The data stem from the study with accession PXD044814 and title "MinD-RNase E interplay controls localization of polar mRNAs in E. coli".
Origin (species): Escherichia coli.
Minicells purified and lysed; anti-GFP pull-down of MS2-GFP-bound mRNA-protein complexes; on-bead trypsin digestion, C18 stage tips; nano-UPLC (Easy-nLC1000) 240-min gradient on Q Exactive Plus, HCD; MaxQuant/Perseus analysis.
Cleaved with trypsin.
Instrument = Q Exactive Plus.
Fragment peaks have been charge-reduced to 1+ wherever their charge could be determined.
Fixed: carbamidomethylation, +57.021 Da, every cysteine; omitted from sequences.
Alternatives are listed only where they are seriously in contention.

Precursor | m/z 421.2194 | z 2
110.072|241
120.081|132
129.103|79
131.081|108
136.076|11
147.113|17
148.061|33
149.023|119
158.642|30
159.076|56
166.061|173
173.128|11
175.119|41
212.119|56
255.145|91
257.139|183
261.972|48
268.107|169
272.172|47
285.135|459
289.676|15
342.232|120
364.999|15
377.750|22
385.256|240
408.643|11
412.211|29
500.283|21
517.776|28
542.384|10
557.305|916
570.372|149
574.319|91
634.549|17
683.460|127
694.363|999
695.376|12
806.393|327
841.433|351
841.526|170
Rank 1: FHGDIPR (99%)
Formula: C38H56N12O10 | Precursor mass error: +0.0 ppm | Explained intensity: 65% | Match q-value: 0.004 | Taxon: Escherichia coli | Termini: one end was not made by the enzyme
Peaks accounted for: 175.12 is y1, 272.17 is y2, 385.26 is y3, 500.28 is y4, 557.31 is y5, 694.36 is y6, 285.14 is b2, 255.15 is y2-NH3, 257.14 is a2, 412.21 is p-H2O^2, 841.43 is p, 110.07 is imm H, 120.08 is imm F